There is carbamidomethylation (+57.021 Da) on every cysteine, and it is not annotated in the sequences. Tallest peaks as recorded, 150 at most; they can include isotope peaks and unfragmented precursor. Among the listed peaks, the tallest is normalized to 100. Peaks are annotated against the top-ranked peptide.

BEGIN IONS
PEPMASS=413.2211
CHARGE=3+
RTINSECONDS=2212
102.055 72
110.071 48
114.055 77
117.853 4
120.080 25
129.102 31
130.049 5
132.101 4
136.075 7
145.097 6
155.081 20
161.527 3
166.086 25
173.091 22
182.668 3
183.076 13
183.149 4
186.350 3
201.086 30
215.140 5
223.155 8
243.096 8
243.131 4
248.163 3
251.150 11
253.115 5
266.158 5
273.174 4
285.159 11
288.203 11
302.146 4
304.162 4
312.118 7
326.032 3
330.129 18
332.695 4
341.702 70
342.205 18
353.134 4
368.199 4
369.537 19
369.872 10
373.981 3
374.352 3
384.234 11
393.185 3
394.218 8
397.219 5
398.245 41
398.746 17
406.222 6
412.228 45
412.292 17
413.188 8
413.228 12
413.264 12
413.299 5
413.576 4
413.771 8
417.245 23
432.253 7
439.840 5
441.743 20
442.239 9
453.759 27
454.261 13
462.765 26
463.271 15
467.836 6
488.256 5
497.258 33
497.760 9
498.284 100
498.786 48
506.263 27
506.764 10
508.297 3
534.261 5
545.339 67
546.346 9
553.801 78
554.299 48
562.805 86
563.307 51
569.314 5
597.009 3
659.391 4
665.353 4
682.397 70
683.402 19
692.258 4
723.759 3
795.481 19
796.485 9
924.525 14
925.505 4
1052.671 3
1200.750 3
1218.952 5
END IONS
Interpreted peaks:
  132.10 y1
  288.20 y2
  417.25 y3
  545.34 y4
  273.17 y4(2+)
  682.40 y5
  341.70 y5(2+)
  795.48 y6
  398.25 y6(2+)
  924.53 y7
  462.77 y7(2+)
  498.28 y8(2+)
  562.81 y9(2+)
  114.06 b1
  243.10 b2
  332.70 y5-H2O(2+)
  453.76 y7-H2O(2+)
  553.80 y9-H2O(2+)
  173.09 int. EA-CO
  183.08 int. EA-H2O
  201.09 int. EA
  223.16 int. LH-CO
  251.15 int. LH
  266.16 int. HK
  312.12 int. EAE-H2O
  330.13 int. EAE
  102.06 immonium E
  110.07 immonium H
  342.21 y5(2+)+i
  398.75 y6(2+)+i
  454.26 y7-H2O(2+)+i
  463.27 y7(2+)+i
  498.79 y8(2+)+i
  546.35 y4+i
  554.30 y9-H2O(2+)+i
  563.31 y9(2+)+i
  683.40 y5+i
  796.49 y6+i
Candidates:
1. [+42.0106]-AEAELHKERL | confident
PTMs: acetylation on the N-terminus
Elemental formula: C53H88N16O18
Precursor mass error: -3.9 ppm
Explained intensity: 69%
Bonds covered: 9 of 9
Taxon: Homo sapiens
Neutral mass: 1236.641 Da
Order taken from the database: none

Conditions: The sample originates from Homo sapiens. Frag. method: HCD.